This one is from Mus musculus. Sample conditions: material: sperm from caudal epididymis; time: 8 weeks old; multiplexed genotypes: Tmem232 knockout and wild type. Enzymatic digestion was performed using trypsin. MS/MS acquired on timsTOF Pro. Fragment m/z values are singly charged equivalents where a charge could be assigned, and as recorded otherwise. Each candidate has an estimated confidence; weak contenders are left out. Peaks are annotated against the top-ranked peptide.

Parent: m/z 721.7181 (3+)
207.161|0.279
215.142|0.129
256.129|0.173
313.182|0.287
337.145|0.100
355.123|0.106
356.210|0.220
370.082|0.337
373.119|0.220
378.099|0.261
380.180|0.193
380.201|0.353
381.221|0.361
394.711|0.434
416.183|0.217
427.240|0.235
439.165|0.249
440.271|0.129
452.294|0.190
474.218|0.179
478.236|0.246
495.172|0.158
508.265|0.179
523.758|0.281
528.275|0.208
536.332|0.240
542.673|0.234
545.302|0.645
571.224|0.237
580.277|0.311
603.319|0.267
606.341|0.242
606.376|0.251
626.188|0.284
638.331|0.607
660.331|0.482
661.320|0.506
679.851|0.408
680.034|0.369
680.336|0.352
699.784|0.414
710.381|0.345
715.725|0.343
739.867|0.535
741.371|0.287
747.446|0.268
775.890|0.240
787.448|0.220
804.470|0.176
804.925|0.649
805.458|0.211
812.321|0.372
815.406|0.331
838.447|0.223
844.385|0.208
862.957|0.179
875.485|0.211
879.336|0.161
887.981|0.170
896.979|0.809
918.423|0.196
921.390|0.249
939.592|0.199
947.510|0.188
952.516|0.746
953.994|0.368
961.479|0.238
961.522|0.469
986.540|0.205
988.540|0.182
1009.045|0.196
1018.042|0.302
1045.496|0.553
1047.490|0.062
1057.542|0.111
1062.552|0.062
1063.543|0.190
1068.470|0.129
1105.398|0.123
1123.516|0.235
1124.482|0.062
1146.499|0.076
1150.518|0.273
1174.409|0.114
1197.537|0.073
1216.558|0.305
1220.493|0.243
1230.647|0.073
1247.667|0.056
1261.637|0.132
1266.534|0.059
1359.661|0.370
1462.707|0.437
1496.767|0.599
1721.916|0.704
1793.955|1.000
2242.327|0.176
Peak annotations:
215.142 → a2
394.711 → y6 2+
523.758 → y8 2+
528.275 → y4-NH3
545.302 → y4
660.331 → y5
679.851 → y11 2+
715.725 → p-H2O 3+
739.867 → y12-NH3 2+
787.448 → b7-H2O
804.925 → y13 2+
805.458 → b7
887.981 → y15-H2O 2+
896.979 → y15 2+
986.540 → b9-H2O
1009.045 → y17-NH3 2+
1230.647 → y10
1721.916 → y14
Proposed peptide: ELQALLHQAIEEKDQEIR
Certainty: 0.99
Lower-ranked matches: -
PTMs: none
Formula: C93H155N27O32
Monoisotopic mass: 2162.1331 Da
Precursor error: -0.3 ppm
Protein: Mitogen-activated protein kinase kinase kinase 5 (Map3k5, O35099)
Order taken from the database: E1-Q3, L6-H7, A9-I10, Q15-R18